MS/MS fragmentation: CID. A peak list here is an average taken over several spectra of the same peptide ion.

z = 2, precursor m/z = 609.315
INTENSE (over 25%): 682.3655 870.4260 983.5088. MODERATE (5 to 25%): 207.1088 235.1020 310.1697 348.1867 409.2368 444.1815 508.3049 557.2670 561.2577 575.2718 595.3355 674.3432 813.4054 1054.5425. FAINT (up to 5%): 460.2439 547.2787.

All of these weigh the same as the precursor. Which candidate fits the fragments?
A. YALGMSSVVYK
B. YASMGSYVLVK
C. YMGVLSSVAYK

A
Matching b and y ions: 11 for A, 3 for B and 2 for C.

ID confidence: very high
Labelled peaks: 870.4260 -> y8, 983.5088 -> y9, 682.3655 -> y6, 813.4054 -> y7, 1054.5425 -> y10, 235.1020 -> b2, 595.3355 -> y5, 409.2368 -> y3, 207.1088 -> a2, 310.1697 -> y2, 508.3049 -> y4, 348.1867 -> b3